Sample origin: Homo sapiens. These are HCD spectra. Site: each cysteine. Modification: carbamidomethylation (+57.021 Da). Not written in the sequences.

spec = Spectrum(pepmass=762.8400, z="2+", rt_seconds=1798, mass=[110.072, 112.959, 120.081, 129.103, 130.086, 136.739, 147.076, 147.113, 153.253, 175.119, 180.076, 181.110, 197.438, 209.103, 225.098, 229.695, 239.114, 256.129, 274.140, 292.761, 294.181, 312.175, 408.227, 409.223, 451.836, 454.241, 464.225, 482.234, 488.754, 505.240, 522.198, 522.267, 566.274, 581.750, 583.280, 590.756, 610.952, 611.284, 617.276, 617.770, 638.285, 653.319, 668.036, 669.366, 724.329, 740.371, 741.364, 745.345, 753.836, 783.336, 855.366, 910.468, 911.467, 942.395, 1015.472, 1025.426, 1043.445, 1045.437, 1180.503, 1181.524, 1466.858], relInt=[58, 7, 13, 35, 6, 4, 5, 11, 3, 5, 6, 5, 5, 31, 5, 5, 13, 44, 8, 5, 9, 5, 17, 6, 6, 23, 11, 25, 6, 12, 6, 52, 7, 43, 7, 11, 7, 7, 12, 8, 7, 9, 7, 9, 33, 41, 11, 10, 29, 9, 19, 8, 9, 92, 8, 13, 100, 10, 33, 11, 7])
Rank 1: SSVAHTSMSDNGGFK (confidence 99%)
Modified residues: none; Mass error: -1.3 ppm; Share of listed intensity explained: 76%; Cleavages seen: 10 of 14; Protein match: U5 small nuclear ribonucleoprotein TSSC4 (TSSC4, Q9Y5U2); Residues whose order the peaks leave open: S1-V3, S9-D10
Ions assigned:
imm H: 110.072
imm F: 120.081
y(1)-H2O: 129.103
y(1)-NH3: 130.086
a(2): 147.076
y(1): 147.113
AH-CO internal: 181.110
AH internal: 209.103
HT internal: 239.114
b(3)-H2O: 256.129
b(3): 274.140
y(2): 294.181
y(4): 408.227
a(5): 454.241
b(5)-H2O: 464.225
b(5): 482.234
y(5)-NH3: 505.240
y(5): 522.267
y(11)-H2O 2+: 581.750
b(6): 583.280
y(11) 2+: 590.756
y(12)-H2O 2+: 617.276
y(7): 724.329
p-H2O 2+: 753.836
b(8)-H2O: 783.336
y(8): 855.366
y(9): 942.395
y(10)-H2O: 1025.426
y(10): 1043.445
y(11): 1180.503